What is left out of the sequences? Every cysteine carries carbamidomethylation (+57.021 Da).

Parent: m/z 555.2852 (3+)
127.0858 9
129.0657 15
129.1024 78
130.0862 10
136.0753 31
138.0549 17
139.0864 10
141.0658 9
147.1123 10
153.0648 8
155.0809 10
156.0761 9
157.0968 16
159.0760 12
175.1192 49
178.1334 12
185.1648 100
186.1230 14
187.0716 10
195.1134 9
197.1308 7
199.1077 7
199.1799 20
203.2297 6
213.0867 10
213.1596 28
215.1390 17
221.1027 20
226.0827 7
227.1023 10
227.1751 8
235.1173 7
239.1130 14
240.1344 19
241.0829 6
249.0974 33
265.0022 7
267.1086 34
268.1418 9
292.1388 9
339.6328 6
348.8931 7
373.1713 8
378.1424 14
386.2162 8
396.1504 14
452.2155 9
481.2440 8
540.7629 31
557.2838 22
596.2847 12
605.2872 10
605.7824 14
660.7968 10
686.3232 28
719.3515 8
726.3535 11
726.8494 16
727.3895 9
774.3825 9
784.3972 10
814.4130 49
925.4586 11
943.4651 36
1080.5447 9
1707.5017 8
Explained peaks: y2-NH3²⁺ (156.0761), y1 (175.1192), a2 (185.1648), b2 (213.1596), int EEH-H2O (378.1424), int EEH (396.1504), b8-NH3²⁺ (481.2440), y8²⁺ (540.7629), y4 (557.2838), y9-H2O²⁺ (596.2847), y9²⁺ (605.2872), y10-H2O²⁺ (660.7968), y5 (686.3232), y11²⁺ (726.3535), y11²⁺ M+1 (726.8494), y12-NH3²⁺ (774.3825), y6 (814.4130), y7-H2O (925.4586), y7 (943.4651)
Likeliest peptide: VLLEEHEKETQH[Oxidation]R
Match probability: 70%
Neutral mass: 1662.834 Da

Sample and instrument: Digestion of the proteins employed trypsin. Fragmentation was done with HCD.